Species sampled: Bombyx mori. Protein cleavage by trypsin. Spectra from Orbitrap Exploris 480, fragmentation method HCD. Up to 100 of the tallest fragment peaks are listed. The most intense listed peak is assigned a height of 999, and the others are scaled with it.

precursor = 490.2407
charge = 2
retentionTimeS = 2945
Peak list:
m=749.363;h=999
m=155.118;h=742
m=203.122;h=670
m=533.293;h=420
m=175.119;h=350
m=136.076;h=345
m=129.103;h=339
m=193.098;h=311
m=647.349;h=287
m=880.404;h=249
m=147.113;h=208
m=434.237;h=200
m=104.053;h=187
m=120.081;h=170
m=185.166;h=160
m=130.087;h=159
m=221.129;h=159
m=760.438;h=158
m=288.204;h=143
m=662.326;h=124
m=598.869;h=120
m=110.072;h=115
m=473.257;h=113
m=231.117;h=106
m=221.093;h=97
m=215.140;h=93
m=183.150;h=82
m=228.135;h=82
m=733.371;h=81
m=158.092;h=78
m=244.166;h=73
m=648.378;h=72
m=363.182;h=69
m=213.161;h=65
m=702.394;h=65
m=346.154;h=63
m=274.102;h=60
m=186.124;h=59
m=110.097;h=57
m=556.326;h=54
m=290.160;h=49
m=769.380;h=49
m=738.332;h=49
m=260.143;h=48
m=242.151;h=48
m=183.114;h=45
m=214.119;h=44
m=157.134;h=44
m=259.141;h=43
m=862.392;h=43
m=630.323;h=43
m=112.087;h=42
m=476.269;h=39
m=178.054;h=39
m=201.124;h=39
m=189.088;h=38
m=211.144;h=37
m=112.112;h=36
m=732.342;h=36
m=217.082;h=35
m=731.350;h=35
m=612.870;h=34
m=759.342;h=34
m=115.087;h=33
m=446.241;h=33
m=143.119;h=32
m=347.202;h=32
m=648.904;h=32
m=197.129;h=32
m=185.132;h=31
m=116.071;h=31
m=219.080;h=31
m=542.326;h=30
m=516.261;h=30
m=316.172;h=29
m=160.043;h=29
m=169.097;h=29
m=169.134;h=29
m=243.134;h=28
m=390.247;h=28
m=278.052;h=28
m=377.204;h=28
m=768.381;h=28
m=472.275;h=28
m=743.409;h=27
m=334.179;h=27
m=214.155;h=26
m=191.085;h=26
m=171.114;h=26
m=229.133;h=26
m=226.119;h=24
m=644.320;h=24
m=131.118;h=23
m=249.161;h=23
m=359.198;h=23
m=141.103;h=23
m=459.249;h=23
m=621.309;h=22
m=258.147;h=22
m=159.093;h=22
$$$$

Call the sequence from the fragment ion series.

With m/z 490.2407 and charge 2+, the precursor has a neutral mass of 978.467 Da.

y fragments, read from the C-terminus, starting with one water and one proton (19.018):
y1 175.119: +156.101 = R
y3 363.182: +188.063 = possibly G + M, or S + T (order not shown)
y4 476.269: +113.087 = L/I
y5 533.293: +57.024 = G
y6 662.326: +129.033 = E
y7 749.363: +87.037 = S
y8 880.404: +131.041 = M
MH+ minus the last y ion: 99.07 = V

The steps fix VMSEGL{188.063}R, where a mass stands for residues that they leave open. L = Leu or Ile.

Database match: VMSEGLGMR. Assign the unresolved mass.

GM weighs 188.062, for the gap of 188.063.
Its calculated mass is 978.463 Da, and the precursor gives 978.467.

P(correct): 99%
Interpreted peaks: 175.12 (y1) | 363.18 (y3) | 476.27 (y4) | 533.29 (y5) | 662.33 (y6) | 749.36 (y7) | 880.40 (y8) | 231.12 (b2) | 158.09 (y1-NH3) | 346.15 (y3-NH3) | 516.26 (y5-NH3) | 644.32 (y6-H2O) | 731.35 (y7-H2O) | 732.34 (y7-NH3) | 862.39 (y8-H2O) | 203.12 (a2) | 228.14 (int(GLG)) | 274.10 (int(SEG)) | 104.05 (M immonium) | 112.09 (R-NH3 immonium)